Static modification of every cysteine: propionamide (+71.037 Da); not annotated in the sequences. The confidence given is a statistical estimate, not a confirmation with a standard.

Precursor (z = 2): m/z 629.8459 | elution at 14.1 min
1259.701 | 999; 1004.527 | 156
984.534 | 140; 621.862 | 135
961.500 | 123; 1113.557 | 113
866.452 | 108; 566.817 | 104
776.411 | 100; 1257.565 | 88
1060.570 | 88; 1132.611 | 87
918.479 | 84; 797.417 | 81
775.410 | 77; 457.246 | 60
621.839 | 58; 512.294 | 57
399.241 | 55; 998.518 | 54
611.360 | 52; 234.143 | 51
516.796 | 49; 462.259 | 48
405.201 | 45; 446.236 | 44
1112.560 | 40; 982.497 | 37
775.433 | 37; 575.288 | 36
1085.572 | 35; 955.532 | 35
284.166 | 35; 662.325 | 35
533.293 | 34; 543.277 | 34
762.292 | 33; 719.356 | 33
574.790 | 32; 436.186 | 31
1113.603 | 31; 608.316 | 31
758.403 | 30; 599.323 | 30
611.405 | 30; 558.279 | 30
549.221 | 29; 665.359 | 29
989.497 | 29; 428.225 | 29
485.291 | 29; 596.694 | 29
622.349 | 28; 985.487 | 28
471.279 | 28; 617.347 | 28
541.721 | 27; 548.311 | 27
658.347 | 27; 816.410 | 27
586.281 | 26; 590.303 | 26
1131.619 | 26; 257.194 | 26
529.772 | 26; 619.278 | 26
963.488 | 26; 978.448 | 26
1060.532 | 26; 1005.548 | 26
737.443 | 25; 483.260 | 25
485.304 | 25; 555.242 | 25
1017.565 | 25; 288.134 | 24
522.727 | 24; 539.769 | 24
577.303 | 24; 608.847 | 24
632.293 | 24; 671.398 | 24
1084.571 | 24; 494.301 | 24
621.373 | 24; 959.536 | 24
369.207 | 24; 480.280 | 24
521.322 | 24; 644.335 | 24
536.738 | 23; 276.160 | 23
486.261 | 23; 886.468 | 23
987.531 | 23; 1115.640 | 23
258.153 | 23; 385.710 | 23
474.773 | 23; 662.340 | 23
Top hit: IRQNVADSVEK
Posterior probability: 0.90
Close rivals: nothing close
Elemental formula: C52H91N17O19
Theoretical neutral mass: 1257.6677 Da
Share of listed intensity explained: 10%
Bond coverage: 6 of 10
From protein: Phosphatidylinositol 3,4,5-trisphosphate-dependent Rac exchanger 1 protein (PREX1, Q8TCU6)
Position in protein: 79-89
Species: Homo sapiens
Precursor neutral mass: 1257.677 Da
Peak labels:
276.160,y2
462.259,y4
483.260,b9-H2O 2+
512.294,b4
611.360,b5
797.417,b7
866.452,b8-H2O
989.497,y9
1084.571,a10
1112.560,b10
Another precursor seems to contribute: KAVWLEKEEK (2+), giving y3 405.201, b4 485.291, y4 533.293, y5 662.340, y7 961.500, y8 1060.570

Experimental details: The analysed material came from Homo sapiens. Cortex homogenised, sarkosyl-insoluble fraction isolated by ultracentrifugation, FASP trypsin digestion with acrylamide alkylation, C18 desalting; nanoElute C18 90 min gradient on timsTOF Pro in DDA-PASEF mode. Protease used: trypsin. Mass spectrometer: timsTOF Pro.